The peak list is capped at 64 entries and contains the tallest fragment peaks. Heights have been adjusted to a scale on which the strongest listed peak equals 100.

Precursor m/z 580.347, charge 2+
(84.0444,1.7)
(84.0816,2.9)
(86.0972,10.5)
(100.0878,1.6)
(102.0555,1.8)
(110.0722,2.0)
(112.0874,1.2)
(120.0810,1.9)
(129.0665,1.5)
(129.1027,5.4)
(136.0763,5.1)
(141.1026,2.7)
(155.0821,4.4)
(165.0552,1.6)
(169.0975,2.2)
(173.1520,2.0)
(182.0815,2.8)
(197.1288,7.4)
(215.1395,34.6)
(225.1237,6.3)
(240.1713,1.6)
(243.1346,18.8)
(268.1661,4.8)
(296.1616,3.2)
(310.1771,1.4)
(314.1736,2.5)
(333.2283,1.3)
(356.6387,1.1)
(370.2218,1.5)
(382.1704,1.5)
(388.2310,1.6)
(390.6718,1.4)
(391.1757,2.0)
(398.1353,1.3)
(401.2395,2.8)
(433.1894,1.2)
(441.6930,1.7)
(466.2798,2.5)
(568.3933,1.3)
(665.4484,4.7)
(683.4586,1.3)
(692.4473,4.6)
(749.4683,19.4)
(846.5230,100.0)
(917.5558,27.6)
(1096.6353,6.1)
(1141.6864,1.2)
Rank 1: EIAPGIIRKY
Match confidence: 99%
PTMs: none
Molecular formula: C54H90N14O14
Bond coverage: 7 of 9
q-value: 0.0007
Protein: Carbohydrate sulfotransferase 10 (CHST10, O43529)
Position in protein: 216-225
Protein's organism: Homo sapiens
Neutral mass: 1158.679 Da
Marked peaks:
- imm(E-H2O), 84.04
- imm(K-NH3), 84.08
- imm(L/I), 86.10
- a(1), 102.06
- imm(R-NH3), 112.09
- imm(Y), 136.08
- int(AP-CO), 141.10
- int(PG), 155.08
- int(AP), 169.10
- y(1), 182.08
- a(2), 215.14
- b(2)-H2O, 225.12
- b(2), 243.13
- int(PGI), 268.17
- b(3)-H2O, 296.16
- y(2), 310.18
- b(3), 314.17
- y(3), 466.28
- int(PGIIRK), 665.45
- y(5), 692.45
- y(6), 749.47
- y(7), 846.52
- y(8), 917.56

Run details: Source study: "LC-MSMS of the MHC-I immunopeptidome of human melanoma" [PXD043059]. Organism: Homo sapiens. Enzyme field: none; sample not digested. Note that the instrument was orbitrap.